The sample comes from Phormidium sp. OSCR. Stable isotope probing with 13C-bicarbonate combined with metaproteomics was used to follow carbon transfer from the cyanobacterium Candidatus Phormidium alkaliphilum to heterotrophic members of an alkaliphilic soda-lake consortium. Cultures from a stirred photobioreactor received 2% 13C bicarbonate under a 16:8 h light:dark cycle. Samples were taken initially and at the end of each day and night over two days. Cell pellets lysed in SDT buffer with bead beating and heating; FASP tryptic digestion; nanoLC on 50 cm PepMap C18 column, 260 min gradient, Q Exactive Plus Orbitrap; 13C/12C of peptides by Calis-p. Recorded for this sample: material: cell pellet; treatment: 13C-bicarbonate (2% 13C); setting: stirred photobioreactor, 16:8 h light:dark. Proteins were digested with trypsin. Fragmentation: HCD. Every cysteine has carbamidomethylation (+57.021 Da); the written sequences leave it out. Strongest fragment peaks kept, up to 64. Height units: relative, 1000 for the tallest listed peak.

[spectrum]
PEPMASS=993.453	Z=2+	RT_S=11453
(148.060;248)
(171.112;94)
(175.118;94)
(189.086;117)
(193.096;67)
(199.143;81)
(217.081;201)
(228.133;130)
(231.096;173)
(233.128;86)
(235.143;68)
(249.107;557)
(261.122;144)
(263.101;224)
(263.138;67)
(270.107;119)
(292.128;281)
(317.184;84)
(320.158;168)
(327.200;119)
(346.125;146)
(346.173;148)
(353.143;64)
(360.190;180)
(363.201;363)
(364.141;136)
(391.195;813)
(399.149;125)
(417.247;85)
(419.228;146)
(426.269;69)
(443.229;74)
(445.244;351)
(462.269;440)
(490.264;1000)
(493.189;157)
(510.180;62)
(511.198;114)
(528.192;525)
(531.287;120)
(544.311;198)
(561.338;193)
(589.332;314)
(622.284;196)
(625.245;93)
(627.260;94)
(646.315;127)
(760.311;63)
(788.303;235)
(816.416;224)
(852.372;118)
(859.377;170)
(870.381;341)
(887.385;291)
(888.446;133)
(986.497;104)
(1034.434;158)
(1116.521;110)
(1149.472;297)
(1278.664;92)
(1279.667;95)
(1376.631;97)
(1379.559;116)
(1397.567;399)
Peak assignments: 148.060 y1+, 171.112 b2+, 189.086 internal-DT-CO, 199.143 internal-VV, 217.081 internal-DT, 228.133 b3+, 231.096 y2-H2O+, 233.128 internal-PY-CO, 235.143 internal-YV-CO, 249.107 y2+, 261.122 internal-PY, 263.101 internal-FD, 263.138 internal-YV, 270.107 internal-PGD, 292.128 internal-AGY, 320.158 internal-GYV, 346.125 y3-H2O+, 360.190 internal-PYV, 363.201 a4+, 391.195 b4+, 399.149 internal-PGDE, 419.228 internal-GYVV, 462.269 a5+, 490.264 b5+, 493.189 y4-H2O+, 511.198 y4+, 528.192 internal-PGDEE, 561.338 a6+, 589.332 b6+, 622.284 internal-PYVFD, 625.245 internal-PGDEEP, 852.372 y7-H2O+, 870.381 y7+, 1116.521 b11+, 1376.631 b13+, 1379.559 y12-H2O+, 1397.567 y12+
Candidate: VAGYVVPGDEEPYVFDTE
Chance of being right: 99%
Modifications: none | Monoisotopic mass: 1984.8942 Da | Bonds covered: 10 of 17 | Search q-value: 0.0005 | Specificity: one end was not made by the enzyme | Stretches of unproven order: V1-A2, P7-E11, P12-Y13, F15-D16